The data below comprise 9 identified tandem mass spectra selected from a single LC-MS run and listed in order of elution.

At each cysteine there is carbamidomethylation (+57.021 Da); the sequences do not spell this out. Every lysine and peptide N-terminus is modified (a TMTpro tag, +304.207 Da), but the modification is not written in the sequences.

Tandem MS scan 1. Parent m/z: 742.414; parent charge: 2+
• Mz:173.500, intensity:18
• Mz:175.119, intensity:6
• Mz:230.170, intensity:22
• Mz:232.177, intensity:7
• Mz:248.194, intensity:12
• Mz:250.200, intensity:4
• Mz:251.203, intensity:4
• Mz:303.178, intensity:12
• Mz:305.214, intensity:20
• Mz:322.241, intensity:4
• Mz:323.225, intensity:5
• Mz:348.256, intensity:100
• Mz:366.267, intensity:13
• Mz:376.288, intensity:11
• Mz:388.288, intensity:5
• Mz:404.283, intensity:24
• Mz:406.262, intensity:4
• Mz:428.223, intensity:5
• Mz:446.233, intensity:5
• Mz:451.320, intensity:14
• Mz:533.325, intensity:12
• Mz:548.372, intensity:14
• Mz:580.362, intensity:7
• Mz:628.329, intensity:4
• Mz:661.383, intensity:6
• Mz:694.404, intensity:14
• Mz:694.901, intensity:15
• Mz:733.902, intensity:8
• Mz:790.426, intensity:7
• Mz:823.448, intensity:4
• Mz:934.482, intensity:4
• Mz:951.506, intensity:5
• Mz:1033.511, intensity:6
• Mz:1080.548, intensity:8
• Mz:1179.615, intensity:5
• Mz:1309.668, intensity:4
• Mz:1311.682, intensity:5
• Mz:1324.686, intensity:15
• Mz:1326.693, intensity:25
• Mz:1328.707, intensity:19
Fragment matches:
- y(1) +K, 451.320
- y(2) +E, 580.362
- y(3) +N, 694.404
- y(4) +E, 823.448
- y(5) +Q, 951.506
- y(6) +E, 1080.548
- b(1) +V, 404.283
- b(2) +E, 533.325
- b(3) +Q, 661.383
- b(4) +E, 790.426
- b(6) +NE, 1033.511
- y(5)-NH3, 934.482
- a(1), 376.288
- prec-NH3++, 733.902
- cleaved tag, 305.214
Proposed peptide: VEQENEK (99%)
Share of listed intensity explained: 31%
From protein: Rho-associated protein kinase 1 (Rock1, Q63644)

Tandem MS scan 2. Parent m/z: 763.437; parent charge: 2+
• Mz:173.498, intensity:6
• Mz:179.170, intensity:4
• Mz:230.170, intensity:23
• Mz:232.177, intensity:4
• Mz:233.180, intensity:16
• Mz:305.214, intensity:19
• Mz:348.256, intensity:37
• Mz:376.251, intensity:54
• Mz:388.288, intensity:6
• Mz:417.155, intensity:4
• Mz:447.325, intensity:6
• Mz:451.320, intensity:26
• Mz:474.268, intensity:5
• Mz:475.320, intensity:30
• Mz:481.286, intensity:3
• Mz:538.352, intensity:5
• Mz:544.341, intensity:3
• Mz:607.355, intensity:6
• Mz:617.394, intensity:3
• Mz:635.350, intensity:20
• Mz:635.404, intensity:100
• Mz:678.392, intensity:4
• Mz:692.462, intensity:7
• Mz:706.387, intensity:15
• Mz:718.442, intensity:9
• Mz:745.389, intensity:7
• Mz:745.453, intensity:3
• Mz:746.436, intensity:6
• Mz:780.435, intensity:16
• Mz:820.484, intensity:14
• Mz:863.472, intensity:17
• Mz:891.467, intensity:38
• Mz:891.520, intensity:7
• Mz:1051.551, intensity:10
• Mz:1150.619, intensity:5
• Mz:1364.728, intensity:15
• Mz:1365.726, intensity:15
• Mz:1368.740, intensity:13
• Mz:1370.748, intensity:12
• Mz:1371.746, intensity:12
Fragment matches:
- y(1) +K, 451.320
- y(2) +S, 538.352
- y(3) +P, 635.404
- y(5) +GQ, 820.484
- y(6) +A, 891.520
- y(7) +C, 1051.551
- y(8) +V, 1150.619
- b(1) +A, 376.251
- b(2) +V, 475.320
- b(3) +C, 635.350
- b(4) +A, 706.387
- b(6) +GQ, 891.467
- y(3)-H2O, 617.394
- y(4)-H2O, 745.453
- y(4)-NH3, 746.436
- a(1), 348.256
- a(2), 447.325
- a(3), 607.355
- a(4), 678.392
- a(6), 863.472
- internal CAGQ, 417.155
- cleaved tag, 305.214
Proposed peptide: AVCAGQPSK (99%)
Share of listed intensity explained: 71%

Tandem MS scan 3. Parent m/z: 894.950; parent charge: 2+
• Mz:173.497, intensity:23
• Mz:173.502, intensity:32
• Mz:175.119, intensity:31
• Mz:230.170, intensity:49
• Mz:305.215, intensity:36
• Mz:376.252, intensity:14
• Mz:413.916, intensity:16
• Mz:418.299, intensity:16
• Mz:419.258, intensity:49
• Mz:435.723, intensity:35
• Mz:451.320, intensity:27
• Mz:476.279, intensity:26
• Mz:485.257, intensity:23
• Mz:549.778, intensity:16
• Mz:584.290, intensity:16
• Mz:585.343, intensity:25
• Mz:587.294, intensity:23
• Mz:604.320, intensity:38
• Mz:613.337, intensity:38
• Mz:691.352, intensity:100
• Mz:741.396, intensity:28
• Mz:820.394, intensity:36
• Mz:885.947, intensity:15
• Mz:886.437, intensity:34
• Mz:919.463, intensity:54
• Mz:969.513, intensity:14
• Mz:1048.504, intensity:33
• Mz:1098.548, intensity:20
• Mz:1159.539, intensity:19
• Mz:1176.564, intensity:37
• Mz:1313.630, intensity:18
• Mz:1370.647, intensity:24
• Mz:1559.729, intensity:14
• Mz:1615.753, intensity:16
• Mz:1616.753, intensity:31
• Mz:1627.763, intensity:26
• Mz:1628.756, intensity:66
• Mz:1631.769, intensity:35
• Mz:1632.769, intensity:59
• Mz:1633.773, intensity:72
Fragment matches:
- y(1) +R, 175.119
- y(5), 604.320
- y(6) +S, 691.352
- y(7) +E, 820.394
- y(8) +V, 919.463
- y(9) +E, 1048.504
- y(10) +Q, 1176.564
- y(11) +H, 1313.630
- y(12) +G, 1370.647
- b(1) +N, 419.258
- b(2) +G, 476.279
- b(3) +H, 613.337
- b(4) +Q, 741.396
- b(6) +EV, 969.513
- b(6)++, 485.257
- b(7) +E, 1098.548
- b(7)++, 549.778
- y(5)-NH3, 587.294
- y(10)-NH3, 1159.539
- b(8)-H2O++, 584.290
- a(3), 585.343
- prec-H2O++, 885.947
- prec-NH3++, 886.437
- cleaved tag, 305.215
Proposed peptide: NGHQEVESPFQGR (99%)
Share of listed intensity explained: 59%
From protein: Sodium channel regulatory subunit beta-3 (Scn3b, Q9JK00)

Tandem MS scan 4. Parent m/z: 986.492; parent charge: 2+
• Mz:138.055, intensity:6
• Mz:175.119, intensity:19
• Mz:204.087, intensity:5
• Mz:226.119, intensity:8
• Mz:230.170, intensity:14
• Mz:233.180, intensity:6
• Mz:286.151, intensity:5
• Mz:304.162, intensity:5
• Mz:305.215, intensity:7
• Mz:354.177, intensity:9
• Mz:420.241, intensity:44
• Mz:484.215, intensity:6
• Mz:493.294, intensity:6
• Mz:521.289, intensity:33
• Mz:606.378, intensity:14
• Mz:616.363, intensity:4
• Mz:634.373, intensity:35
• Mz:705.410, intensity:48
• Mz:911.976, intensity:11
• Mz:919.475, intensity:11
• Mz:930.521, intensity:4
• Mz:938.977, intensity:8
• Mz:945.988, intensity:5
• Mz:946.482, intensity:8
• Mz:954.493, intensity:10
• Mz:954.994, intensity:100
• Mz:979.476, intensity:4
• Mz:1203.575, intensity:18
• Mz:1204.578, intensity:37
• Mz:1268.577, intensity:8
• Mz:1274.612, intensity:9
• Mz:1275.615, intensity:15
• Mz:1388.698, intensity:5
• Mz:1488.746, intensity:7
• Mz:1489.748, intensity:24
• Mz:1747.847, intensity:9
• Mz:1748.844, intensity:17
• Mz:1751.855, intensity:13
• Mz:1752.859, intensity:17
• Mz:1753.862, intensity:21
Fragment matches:
- y(1) +R, 175.119
- y(2) +E, 304.162
- b(1) +D, 420.241
- b(2) +T, 521.289
- b(3) +I, 634.373
- b(4) +A, 705.410
- b(6) +PQ, 930.521
- y(2)-H2O, 286.151
- y(10)-CH4SO, 1203.575
- y(11)-CH4SO, 1274.612
- y(13)-CH4SO, 1488.746
- b(3)-H2O, 616.363
- a(2), 493.294
- a(3), 606.378
- prec-CH4SO++, 954.493
- internal PQQ, 354.177
- cleaved tag, 305.215
Proposed peptide: DTIAPQQSYVNM(+15.99)ER (99%)
Share of listed intensity explained: 44%
From protein: Protein associated with LIN7 2, MAGUK p55 family member (Pals2, A0A0G2K4N7)

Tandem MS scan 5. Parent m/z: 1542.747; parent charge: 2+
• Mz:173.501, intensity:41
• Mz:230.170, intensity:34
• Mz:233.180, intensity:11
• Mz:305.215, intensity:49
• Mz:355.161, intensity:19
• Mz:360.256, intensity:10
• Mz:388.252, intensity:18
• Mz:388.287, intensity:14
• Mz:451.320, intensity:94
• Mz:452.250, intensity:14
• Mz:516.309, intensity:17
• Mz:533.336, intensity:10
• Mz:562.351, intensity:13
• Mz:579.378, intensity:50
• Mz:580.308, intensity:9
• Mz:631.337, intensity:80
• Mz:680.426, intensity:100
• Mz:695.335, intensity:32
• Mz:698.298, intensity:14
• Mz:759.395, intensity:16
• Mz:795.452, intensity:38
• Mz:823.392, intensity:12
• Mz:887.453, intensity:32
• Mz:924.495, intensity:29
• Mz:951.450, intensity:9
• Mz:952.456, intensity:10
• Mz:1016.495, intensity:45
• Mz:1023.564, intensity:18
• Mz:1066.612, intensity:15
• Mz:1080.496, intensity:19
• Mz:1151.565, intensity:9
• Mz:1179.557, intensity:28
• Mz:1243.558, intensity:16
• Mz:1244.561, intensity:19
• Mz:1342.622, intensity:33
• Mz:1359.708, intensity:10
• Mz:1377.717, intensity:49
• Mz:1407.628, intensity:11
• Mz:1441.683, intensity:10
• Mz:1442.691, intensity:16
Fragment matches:
- y(1) +K, 451.320
- y(2) +Q, 579.378
- y(3) +T, 680.426
- y(4) +D, 795.452
- y(5) +E, 924.495
- y(6) +V, 1023.564
- y(10), 1377.717
- b(1) +M(+15.99), 452.250
- b(2) +Q, 580.308
- b(3) +D, 695.335
- b(4) +Q, 823.392
- b(5) +Q, 951.450
- b(6) +E, 1080.496
- b(7) +Y, 1243.558
- y(2)-NH3, 562.351
- y(10)-H2O, 1359.708
- b(2)-CH4SO, 516.309
- b(3)-CH4SO, 631.337
- b(4)-CH4SO, 759.395
- b(5)-CH4SO, 887.453
- b(6)-CH4SO, 1016.495
- b(7)-CH4SO, 1179.557
- b(8)-CH4SO, 1342.622
- b(9)-CH4SO, 1441.683
- internal PGAE, 355.161
- cleaved tag, 305.215
- b(5) 13C, 952.456
- b(7) 13C, 1244.561
- b(9)-CH4SO 13C, 1442.691
Proposed peptide: M(+15.99)QDQQEYYVTTPGAEVEDTQK (98%)
Share of listed intensity explained: 83%

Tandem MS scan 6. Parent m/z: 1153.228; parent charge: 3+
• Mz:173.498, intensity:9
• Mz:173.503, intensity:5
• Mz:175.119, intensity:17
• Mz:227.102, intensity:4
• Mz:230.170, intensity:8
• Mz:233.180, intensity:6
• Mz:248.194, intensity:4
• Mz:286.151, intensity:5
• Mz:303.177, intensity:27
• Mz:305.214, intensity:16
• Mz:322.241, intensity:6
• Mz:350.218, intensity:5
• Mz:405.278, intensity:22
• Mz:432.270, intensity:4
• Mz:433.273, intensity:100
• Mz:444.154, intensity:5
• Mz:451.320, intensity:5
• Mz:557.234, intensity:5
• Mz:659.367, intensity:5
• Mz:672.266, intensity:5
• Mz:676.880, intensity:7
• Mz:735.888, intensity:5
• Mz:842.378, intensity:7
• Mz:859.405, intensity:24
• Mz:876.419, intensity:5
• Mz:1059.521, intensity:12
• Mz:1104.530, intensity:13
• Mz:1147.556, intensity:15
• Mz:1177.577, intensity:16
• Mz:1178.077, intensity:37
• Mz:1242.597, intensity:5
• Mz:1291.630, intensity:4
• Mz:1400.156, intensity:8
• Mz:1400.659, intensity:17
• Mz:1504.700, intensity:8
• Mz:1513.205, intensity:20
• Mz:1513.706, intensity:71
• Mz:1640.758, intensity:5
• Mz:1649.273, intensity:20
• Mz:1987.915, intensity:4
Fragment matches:
- y(1) +R, 175.119
- y(2) +Q, 303.177
- y(7), 859.405
- y(9) +SL, 1059.521
- y(13), 1504.700
- y(18), 1987.915
- y(21)++ +PLR, 1177.577
- y(23)++ +VE, 1291.630
- y(25)++ +GC, 1400.156
- y(27)++ +PE, 1513.205
- b(1) +Q, 433.273
- b(3) +PE, 659.367
- b(5) +GC, 876.419
- b(7) +VE, 1104.530
- b(10)++ +PLR, 735.888
- y(2)-NH3, 286.151
- y(7)-NH3, 842.378
- a(1), 405.278
- prec-NH3+++, 1147.556
- internal PE, 227.102
- internal PEGC, 444.154
- internal PSGWE, 557.234
- internal PEGCVE, 672.266
- cleaved tag, 305.214
- y(21)++ 13C, 1178.077
- y(25)++ 13C, 1400.659
Proposed peptide: QPEGCVEPLRPQSGNTNTESLPSGWEQR (90%)
Share of listed intensity explained: 72%

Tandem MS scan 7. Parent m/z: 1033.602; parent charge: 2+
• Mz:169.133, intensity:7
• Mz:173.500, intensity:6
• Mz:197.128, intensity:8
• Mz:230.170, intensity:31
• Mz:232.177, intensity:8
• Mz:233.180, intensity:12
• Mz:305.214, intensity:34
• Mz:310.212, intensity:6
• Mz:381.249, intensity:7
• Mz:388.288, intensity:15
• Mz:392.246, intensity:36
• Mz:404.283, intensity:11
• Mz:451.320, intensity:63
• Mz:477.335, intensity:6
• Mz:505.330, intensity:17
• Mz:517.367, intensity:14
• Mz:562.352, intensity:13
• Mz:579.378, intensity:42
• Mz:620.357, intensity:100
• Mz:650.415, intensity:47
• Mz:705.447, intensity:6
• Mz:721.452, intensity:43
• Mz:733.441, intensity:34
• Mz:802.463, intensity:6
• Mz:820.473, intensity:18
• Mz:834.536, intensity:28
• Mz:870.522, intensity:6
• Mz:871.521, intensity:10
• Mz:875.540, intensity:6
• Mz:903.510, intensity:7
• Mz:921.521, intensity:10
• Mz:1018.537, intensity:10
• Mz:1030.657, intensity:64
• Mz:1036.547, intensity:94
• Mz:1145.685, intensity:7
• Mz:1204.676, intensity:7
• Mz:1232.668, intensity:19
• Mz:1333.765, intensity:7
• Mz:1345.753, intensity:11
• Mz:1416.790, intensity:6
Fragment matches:
- y(1) +K, 451.320
- y(2) +Q, 579.378
- y(3) +A, 650.415
- y(4) +A, 721.452
- y(5) +L, 834.536
- y(7) +PV, 1030.657
- y(8) +D, 1145.685
- y(10) +ST, 1333.765
- b(1) +S, 392.246
- b(2) +L, 505.330
- b(3) +D, 620.357
- b(4) +L, 733.441
- b(5) +S, 820.473
- b(6) +T, 921.521
- b(7) +D, 1036.547
- b(9) +PV, 1232.668
- b(10) +L, 1345.753
- b(11) +A, 1416.790
- y(2)-NH3, 562.352
- b(5)-H2O, 802.463
- b(6)-H2O, 903.510
- b(7)-H2O, 1018.537
- a(2), 477.335
- a(4), 705.447
- a(9), 1204.676
- internal PV-CO, 169.133
- internal PV, 197.128
- internal PVL, 310.212
- internal PVLA, 381.249
- cleaved tag, 305.214
Proposed peptide: SLDLSTDPVLAAQK (99%)
Share of listed intensity explained: 87%
From protein: Angiotensinogen (Agt, P01015)

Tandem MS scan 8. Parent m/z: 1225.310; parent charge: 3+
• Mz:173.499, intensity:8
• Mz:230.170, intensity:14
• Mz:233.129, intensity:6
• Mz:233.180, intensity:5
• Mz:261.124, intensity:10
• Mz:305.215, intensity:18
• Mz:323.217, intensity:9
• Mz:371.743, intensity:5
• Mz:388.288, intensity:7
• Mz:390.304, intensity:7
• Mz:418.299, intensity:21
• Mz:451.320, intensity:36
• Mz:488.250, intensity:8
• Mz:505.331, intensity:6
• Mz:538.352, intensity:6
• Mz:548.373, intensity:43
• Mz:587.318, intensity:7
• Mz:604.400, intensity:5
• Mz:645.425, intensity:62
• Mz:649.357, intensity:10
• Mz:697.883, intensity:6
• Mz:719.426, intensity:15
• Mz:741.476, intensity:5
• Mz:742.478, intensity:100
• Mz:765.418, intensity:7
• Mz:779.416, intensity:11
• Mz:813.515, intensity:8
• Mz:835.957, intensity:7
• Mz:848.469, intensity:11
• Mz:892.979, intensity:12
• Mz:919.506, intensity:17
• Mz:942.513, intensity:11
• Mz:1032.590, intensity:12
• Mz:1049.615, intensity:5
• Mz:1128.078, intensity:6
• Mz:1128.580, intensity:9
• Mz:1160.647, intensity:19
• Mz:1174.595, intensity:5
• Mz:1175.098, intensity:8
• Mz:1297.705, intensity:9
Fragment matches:
- y(1) +K, 451.320
- y(2) +P, 548.373
- y(3) +P, 645.425
- y(3)++, 323.217
- y(4) +P, 742.478
- y(4)++, 371.743
- y(5) +A, 813.515
- b(1) +I, 418.299
- b(2) +S, 505.331
- b(3) +V, 604.400
- b(4) +D, 719.426
- b(5) +E, 848.469
- b(6) +A, 919.506
- b(7) +L, 1032.590
- b(8) +Q, 1160.647
- b(9) +H, 1297.705
- b(9)++, 649.357
- b(10)++ +P, 697.883
- b(11)++ +Y, 779.416
- b(12)++ +I, 835.957
- b(13)++ +N, 892.979
- b(14)++ +V, 942.513
- b(17)++ +WYD, 1174.595
- a(1), 390.304
- internal PY-CO, 233.129
- internal PY, 261.124
- internal PYIN, 488.250
- internal PYINV, 587.318
- cleaved tag, 305.215
- b(17)++ 13C, 1175.098
Proposed peptide: ISVDEALQHPYINVWYDPSEAEAPPPK (99%)
Share of listed intensity explained: 88%

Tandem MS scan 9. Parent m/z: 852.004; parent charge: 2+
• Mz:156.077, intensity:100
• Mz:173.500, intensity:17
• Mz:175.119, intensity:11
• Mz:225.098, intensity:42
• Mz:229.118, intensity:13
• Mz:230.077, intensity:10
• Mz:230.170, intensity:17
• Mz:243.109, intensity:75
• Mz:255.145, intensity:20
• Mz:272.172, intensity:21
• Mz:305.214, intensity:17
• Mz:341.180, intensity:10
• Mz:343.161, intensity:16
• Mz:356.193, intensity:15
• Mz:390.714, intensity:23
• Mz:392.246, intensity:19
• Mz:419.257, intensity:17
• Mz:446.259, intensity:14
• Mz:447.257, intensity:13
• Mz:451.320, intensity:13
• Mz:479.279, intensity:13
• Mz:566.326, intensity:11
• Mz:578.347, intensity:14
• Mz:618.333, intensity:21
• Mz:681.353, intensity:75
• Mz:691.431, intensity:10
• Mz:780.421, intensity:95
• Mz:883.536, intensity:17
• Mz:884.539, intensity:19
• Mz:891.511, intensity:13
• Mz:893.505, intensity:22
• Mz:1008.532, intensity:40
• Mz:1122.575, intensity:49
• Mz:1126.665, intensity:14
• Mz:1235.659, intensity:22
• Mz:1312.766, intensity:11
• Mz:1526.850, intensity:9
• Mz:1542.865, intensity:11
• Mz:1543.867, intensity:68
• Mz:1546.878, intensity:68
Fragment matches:
- y(1) +R, 175.119
- y(2) +P, 272.172
- y(9), 883.536
- b(1) +S, 392.246
- b(2) +S, 479.279
- b(3) +V, 578.347
- b(4) +L, 691.431
- b(6) +EA, 891.511
- y(2)-NH3, 255.145
- cleaved tag, 305.214
Proposed peptide: SSVLEALSGVALPR (90%)
Share of listed intensity explained: 14%

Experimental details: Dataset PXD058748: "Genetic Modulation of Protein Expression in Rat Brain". Sample: Rattus norvegicus. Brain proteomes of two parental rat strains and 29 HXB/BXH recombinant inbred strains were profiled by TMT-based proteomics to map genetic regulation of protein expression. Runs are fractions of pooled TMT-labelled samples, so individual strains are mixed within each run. Sample details: material: whole brain. Enzyme: trypsin. Data were collected with HCD fragmentation on Orbitrap Fusion.